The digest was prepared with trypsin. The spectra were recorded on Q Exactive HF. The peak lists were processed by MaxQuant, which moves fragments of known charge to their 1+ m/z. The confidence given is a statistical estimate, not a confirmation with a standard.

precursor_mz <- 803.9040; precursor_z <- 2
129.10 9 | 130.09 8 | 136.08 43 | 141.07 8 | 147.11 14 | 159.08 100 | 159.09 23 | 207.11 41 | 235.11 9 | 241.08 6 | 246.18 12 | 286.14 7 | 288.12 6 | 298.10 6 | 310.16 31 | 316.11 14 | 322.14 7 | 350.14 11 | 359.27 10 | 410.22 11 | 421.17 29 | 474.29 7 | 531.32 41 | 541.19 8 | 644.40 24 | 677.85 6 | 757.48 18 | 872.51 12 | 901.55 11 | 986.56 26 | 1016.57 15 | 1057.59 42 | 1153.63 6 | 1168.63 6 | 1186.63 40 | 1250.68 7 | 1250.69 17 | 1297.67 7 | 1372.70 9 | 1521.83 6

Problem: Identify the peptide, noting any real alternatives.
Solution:
- AYE(cam)EANDLLGDIVK (90%)

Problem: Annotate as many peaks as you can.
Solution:
imm(Y)	136.08
y10	1057.59
y5	531.32
a2	207.11
y11	1186.63
b3	421.17
y9	986.56
y6	644.40
y7	757.48
E(cam)E internal	316.11
y1	147.11
y2	246.18
y8	872.51
YE(cam) internal	350.14
y3	359.27
b2	235.11
y1-H2O	129.10
y12	1372.70
y1-NH3	130.09
YE(cam)-CO internal	322.14
LGD internal	286.14
y4	474.29
y12-H2O++	677.85
E(cam)E-CO internal	288.12
y11-H2O	1168.63
E(cam)E-H2O internal	298.10